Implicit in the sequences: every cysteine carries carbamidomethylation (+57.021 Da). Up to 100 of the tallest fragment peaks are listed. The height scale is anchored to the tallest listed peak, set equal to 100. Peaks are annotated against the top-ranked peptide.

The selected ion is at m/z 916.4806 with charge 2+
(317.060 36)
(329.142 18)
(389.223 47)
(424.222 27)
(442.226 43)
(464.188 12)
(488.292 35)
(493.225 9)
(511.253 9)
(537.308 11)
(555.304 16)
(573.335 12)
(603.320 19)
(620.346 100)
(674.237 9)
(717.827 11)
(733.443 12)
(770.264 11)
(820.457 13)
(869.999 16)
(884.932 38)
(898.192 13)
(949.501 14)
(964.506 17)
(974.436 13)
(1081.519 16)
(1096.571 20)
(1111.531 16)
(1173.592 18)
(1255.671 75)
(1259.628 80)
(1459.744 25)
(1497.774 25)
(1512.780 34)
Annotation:
424.222 internal-IYF
442.226 b5-H2O
511.253 internal-SIYF
555.304 b6-H2O
573.335 b6
603.320 y5-NH3
620.346 y5
820.457 y7
949.501 y8
1081.519 b10-H2O
1096.571 y9
1259.628 y10
1459.744 y12
Best candidate: ISATSIYFESLPYKVN (highly likely)
Calculated mass: 1830.9404 Da | Precursor error: +3.4 ppm | Backbone bonds with an ion: 6 of 15 | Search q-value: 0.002 | Order not shown by the fragments: I1-T4, S5-I6, S10-L11, P12-N16

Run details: The origin of the sample is Arabidopsis thaliana. Sample details: material: rosette leaf, StrepTactin affinity eluate. enzyme=trypsin. Instrument | Q Exactive.